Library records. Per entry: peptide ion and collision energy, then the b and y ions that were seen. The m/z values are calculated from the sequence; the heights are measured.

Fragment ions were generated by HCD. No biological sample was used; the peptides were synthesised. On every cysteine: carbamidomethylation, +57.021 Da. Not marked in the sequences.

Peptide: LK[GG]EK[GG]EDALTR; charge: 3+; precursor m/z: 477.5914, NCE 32
175.119 21 y1
195.129 2 y3(2+)
230.648 1 y4(2+)
243.140 9 b3(2+)
276.167 49 y2
356.229 17 b2
364.208 3 b4(2+)
389.251 76 y3
428.730 2 b5(2+)
460.288 100 y4
473.751 8 y7(2+)
485.272 15 b3
521.762 1 b7(2+)
538.273 3 y8(2+)
575.315 100 y5
659.341 34 y9(2+)
704.357 50 y6
727.410 2 b4
856.452 3 b5
946.495 6 y7
1075.538 4 y8

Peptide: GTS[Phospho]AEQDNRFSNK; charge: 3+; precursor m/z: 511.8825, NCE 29
131.081 45 y2(2+)
147.113 37 y1
159.076 38 b2
261.156 10 y2
326.075 7 b3
348.188 6 y3
383.204 100 y6(2+)
495.256 4 y4
504.746 68 y8(2+)
569.268 99 y9(2+)
604.786 82 y10(2+)
688.286 46 y11(2+)
765.400 7 y6
880.427 12 y7
1008.486 10 y8

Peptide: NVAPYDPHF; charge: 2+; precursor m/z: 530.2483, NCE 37
166.086 12 y1
214.119 52 b2
285.156 13 b3
303.145 51 y2
388.174 8 y6(2+)
400.198 100 y3
515.225 7 y4
678.288 6 y5
775.341 15 y6
846.378 11 y7

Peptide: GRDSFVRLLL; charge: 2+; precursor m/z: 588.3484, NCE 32
132.102 27 y1
214.130 27 b2
245.186 41 y2
329.157 41 b3
331.666 9 b6(2+)
409.717 100 b7(2+)
416.189 5 b4
466.259 32 b8(2+)
514.371 18 y4
522.801 64 b9(2+)
559.838 14 y9(2+)
563.257 36 b5
613.440 27 y5
662.326 27 b6
760.508 27 y6
847.540 82 y7
962.567 95 y8